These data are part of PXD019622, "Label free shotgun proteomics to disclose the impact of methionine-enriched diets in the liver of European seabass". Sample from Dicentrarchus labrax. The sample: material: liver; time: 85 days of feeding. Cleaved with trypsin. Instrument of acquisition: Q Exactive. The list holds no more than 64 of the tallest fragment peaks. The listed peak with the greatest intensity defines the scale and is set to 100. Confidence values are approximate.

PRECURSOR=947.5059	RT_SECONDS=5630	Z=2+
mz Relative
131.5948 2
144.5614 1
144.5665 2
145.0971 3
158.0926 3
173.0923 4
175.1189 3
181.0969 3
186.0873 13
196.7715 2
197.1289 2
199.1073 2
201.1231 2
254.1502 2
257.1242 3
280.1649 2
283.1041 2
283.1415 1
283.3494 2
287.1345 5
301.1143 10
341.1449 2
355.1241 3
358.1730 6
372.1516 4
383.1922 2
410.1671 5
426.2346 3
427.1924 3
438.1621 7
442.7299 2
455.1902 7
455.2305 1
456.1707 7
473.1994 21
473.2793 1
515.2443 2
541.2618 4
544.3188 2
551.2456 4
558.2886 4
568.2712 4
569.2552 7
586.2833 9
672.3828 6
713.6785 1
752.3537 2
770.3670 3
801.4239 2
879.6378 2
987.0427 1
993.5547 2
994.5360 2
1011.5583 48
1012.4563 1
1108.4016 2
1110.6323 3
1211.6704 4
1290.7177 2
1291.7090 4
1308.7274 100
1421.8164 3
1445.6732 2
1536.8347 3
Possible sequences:
1. TANADIPTVPLEGAAQAVR	0.99
Molecular formula: C81H136N24O28
Theoretical neutral mass: 1892.9956 Da
Explained intensity: 83%
Backbone bonds with an ion: 13 of 18
Precursor neutral mass: 1892.997 Da
Annotated peaks: 145.0971 a2, 158.0926 y1-NH3, 173.0923 b2, 175.1189 y1, 181.0969 int PT-H2O, 186.0873 int AN, 197.1289 int VP, 199.1073 int PT, 201.1231 int TV, 257.1242 int ANA, 287.1345 b3, 301.1143 int NAD, 341.1449 b4-NH3, 358.1730 b4, 372.1516 int ANAD, 455.1902 b5-H2O, 456.1707 b5-NH3, 473.1994 b5, 473.2793 y4, 544.3188 y5, 558.2886 a6, 568.2712 b6-H2O, 569.2552 b6-NH3, 586.2833 b6, 672.3828 y7, 801.4239 y8, 993.5547 y10-H2O, 994.5360 y10-NH3, 1011.5583 y10, 1110.6323 y11, 1211.6704 y12, 1290.7177 y13-H2O, 1291.7090 y13-NH3, 1308.7274 y13, 1421.8164 y14, 1536.8347 y15